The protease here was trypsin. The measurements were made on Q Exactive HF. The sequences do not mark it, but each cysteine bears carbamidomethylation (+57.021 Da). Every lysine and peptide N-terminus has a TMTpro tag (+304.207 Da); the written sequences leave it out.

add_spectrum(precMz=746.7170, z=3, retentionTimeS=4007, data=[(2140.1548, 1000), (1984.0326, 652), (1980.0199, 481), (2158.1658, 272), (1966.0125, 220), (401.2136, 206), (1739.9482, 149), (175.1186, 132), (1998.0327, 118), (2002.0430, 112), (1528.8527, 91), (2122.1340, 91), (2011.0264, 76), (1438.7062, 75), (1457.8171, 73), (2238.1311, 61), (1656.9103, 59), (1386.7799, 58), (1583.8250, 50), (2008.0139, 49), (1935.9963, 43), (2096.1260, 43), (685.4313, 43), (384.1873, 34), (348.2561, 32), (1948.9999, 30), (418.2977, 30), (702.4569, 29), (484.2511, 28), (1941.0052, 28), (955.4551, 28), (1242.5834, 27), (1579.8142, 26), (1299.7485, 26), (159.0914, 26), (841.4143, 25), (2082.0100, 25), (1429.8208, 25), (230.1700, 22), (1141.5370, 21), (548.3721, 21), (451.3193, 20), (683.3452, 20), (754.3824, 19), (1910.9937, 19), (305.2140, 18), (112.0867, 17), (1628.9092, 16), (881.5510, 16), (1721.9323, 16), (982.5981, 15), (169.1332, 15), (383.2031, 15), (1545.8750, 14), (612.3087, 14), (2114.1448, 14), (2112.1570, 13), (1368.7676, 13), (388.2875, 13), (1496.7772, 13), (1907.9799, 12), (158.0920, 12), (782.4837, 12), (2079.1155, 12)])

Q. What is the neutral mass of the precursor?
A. M = (m/z − 1.00728) × 3 = 2237.129 Da.

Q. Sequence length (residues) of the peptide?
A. A total of 16 residues.

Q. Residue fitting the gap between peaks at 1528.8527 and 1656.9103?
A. The match is glutamine (Q): gap 128.0576, residue mass 128.0586.

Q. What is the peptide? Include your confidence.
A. LQRPVTWNSAAQT[+79.9663]PER - confident

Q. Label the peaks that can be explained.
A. 175.1186 = y1+; 401.2136 = y3+; 418.2977 = b1+; 702.4569 = b3+; 1299.7485 = b8+; 1386.7799 = b9+; 1457.8171 = b10+; 1528.8527 = b11+; 1656.9103 = b12+; 158.0920 = y1-NH3+; 383.2031 = y3-H2O+; 384.1873 = y3-NH3+; 484.2511 = y4-H3PO4+; 612.3087 = y5-H3PO4+; 683.3452 = y6-H3PO4+; 754.3824 = y7-H3PO4+; 841.4143 = y8-H3PO4+; 955.4551 = y9-H3PO4+; 1141.5370 = y10-H3PO4+; 1242.5834 = y11-H3PO4+; 1438.7062 = y13-H3PO4+; 685.4313 = b3-NH3+; 782.4837 = b4-NH3+; 881.5510 = b5-NH3+; 982.5981 = b6-NH3+; 1368.7676 = b9-H2O+; 1739.9482 = b13-H3PO4+; 1429.8208 = a10+; 1628.9092 = a12+; 2238.1311 = p+; 112.0867 = immonium R-NH3; 159.0914 = immonium W; 305.2140 = whole tag